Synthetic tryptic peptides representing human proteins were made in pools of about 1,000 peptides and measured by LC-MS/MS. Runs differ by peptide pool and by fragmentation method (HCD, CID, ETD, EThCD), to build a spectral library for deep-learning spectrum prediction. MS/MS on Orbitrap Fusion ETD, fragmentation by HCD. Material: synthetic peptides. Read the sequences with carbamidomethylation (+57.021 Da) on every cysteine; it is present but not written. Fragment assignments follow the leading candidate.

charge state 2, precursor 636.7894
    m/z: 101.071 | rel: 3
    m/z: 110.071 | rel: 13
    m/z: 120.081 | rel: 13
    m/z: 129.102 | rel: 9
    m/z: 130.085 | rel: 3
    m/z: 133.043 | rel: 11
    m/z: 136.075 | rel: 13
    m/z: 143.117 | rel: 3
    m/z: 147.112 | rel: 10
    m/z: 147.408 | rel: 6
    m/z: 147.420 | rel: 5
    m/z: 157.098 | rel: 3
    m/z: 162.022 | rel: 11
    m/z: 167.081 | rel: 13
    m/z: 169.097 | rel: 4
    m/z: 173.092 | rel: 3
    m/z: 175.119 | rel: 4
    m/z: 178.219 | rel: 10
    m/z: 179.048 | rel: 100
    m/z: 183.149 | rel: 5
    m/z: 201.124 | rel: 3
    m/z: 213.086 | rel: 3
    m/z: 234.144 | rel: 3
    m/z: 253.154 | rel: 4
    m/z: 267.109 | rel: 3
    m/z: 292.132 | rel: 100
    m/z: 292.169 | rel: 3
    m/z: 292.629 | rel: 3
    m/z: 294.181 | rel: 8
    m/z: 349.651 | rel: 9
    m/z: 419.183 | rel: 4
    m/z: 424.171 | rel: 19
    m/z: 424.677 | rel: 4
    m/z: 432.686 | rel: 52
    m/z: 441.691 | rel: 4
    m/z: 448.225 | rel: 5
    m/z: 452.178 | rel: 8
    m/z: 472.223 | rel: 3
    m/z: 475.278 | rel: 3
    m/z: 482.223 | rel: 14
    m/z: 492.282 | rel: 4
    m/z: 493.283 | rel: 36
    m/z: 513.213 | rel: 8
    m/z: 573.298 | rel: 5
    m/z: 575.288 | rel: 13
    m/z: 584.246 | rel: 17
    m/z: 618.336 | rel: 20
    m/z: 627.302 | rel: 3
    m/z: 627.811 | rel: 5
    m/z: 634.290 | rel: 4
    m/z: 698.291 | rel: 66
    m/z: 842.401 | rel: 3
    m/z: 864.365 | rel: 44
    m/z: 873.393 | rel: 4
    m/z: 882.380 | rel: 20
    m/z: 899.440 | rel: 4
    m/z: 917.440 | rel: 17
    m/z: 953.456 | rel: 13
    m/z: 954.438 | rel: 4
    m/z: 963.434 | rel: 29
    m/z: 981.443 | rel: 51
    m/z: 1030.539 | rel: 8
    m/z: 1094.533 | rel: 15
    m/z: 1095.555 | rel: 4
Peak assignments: 110.071 [imm. H], 133.043 [imm. C(cam)], 179.048 [y1], 267.109 [b2], 292.132 [y2], 292.629 [b5++], 349.651 [b6++], 432.686 [b8-H2O++], 441.691 [b8++], 482.223 [b9-H2O++], 513.213 [b4], 575.288 [y5], 584.246 [b5], 634.290 [b6-CH4SO], 698.291 [b6], 842.401 [y8-NH3], 864.365 [b8-H2O], 882.380 [b8], 917.440 [b9-CH4SO], 953.456 [a9], 963.434 [b9-H2O], 981.443 [b9], 1030.539 [b10-CH4SO], 1094.533 [b10]
Best hit: HEM[+15.9949]VANPSVLC
P(correct): 50%
Lower-ranked matches: HEM[+15.9949]VANPSVIC (confidence 50%)
The sequence fits with Ile and with Leu.
Observed mass: 1271.564 Da